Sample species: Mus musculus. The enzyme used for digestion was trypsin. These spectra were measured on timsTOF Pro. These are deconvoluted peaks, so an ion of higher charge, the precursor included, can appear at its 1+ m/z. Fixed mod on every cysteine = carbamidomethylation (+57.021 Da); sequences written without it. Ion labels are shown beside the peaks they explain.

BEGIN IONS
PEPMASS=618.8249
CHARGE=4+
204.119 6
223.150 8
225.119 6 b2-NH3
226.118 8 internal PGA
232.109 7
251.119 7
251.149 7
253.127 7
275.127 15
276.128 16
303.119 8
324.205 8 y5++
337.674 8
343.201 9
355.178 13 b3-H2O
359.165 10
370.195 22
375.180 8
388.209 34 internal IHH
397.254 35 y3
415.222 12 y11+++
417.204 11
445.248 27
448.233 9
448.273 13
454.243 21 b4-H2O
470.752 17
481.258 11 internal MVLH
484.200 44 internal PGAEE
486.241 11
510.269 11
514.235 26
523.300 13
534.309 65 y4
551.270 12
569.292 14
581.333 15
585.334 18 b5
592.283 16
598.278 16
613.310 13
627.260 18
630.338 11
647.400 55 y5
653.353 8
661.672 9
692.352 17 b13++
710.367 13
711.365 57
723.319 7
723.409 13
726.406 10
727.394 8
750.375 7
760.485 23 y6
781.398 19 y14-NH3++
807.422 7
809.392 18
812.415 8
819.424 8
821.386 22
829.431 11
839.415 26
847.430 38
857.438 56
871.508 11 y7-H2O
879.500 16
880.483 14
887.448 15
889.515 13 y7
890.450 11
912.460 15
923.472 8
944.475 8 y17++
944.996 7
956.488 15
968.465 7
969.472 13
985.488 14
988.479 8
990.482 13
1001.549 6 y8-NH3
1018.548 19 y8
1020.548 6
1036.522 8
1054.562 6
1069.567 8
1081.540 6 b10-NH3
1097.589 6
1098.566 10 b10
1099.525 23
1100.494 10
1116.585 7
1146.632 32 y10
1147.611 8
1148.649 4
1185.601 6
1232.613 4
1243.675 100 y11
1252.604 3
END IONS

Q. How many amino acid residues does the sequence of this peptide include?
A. Its length is 22 residues.

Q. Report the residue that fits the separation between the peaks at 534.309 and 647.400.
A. Observed 113.091, residue mass 113.084, matched to leucine or isoleucine (L/I).

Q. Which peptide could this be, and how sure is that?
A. LQMVLHTAGFMPGAEELIHHLK (firm, 98%)

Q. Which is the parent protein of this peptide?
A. Pseudouridine-5'-phosphatase (Pudp, Q9D5U5), residues 87 to 108.